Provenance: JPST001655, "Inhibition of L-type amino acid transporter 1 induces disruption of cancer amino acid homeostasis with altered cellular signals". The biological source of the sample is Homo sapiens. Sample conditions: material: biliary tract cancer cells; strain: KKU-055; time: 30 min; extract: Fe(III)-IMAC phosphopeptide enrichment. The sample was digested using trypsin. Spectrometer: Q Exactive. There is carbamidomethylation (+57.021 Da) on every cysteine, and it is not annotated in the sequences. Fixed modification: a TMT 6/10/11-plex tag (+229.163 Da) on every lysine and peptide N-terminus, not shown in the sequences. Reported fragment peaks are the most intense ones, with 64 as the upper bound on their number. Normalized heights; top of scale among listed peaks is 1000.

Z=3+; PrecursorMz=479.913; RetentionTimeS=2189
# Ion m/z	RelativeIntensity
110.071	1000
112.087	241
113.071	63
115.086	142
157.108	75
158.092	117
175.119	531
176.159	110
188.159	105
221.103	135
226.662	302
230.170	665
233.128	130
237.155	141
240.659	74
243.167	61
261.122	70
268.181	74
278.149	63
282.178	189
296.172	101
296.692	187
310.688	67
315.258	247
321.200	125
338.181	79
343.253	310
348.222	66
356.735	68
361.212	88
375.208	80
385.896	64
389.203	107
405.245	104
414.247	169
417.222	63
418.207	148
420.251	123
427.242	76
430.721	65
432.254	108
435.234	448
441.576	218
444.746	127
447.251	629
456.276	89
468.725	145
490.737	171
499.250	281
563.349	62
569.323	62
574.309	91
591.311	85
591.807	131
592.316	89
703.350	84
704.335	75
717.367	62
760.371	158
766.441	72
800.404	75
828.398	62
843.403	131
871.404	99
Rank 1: LHT(+79.97)GERPYR
Est. probability: 50%
Close rivals: IHT(+79.97)GERPYR - 50%
The sequence fits with Ile and with Leu.
Precursor neutral mass: 1436.717 Da
Annotated peaks for the leading candidate: 175.119 -> y1, 338.181 -> y2, 435.234 -> y3, 296.172 -> y4 2+, 389.203 -> y6 2+, 343.253 -> b1, 240.659 -> b2 2+, 157.108 -> y1-H2O, 158.092 -> y1-NH3, 417.222 -> y3-H2O, 418.207 -> y3-NH3, 574.309 -> y4-NH3, 703.350 -> y5-NH3, 760.371 -> y6-NH3, 430.721 -> y7-H3PO4 2+, 499.250 -> y8-H3PO4 2+, 563.349 -> b3-H3PO4, 282.178 -> b3-H3PO4 2+, 310.688 -> b4-H3PO4 2+, 375.208 -> b5-H3PO4 2+, 315.258 -> a1, 447.251 -> precursor-H3PO4 3+, 233.128 -> int(PY-CO), 261.122 -> int(PY), 110.071 -> imm. H, 112.087 -> imm. R-NH3, 230.170 -> cleaved tag